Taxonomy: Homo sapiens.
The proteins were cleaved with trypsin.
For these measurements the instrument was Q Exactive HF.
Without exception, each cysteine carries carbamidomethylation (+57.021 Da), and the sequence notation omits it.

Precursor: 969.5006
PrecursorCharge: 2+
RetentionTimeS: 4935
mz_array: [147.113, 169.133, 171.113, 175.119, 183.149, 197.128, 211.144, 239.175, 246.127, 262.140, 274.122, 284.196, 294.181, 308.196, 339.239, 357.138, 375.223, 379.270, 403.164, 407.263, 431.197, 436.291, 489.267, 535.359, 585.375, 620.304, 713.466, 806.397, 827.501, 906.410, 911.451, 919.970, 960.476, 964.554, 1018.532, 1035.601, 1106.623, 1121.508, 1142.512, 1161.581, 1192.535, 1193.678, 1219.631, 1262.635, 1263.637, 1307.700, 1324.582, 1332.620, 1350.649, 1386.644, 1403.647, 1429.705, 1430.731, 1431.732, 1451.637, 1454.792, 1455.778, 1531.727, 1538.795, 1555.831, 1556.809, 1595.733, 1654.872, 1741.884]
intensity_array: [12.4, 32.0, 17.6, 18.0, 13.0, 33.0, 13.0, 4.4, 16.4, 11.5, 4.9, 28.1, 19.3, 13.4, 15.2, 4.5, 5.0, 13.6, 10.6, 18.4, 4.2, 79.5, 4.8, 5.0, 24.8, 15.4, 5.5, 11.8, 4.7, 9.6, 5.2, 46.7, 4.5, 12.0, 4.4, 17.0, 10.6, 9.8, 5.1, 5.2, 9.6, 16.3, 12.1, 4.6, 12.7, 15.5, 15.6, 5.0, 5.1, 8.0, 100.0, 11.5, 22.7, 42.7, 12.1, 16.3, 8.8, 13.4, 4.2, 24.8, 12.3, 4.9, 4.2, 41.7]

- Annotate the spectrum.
  147.113 -> y1; 262.140 -> y2; 375.223 -> y3; 489.267 -> y4; 620.304 -> y5; 806.397 -> y7; 1121.508 -> y10; 1192.535 -> y11; 1403.647 -> y13; 1531.727 -> y14; 1741.884 -> y16; 919.970 -> y17++; 197.128 -> b2; 294.181 -> b3; 407.263 -> b4; 535.359 -> b5; 1219.631 -> b12; 1386.644 -> y13-NH3; 911.451 -> y17-NH3++; 1431.732 -> b14-H2O; 169.133 -> a2; 379.270 -> a4; 183.149 -> internal-PI-CO; 211.144 -> internal-PI; 308.196 -> internal-PPI; 339.239 -> internal-PIK; 436.291 -> internal-PPIK

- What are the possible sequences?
  VPPIKPNAGEESVMNLDK (99%)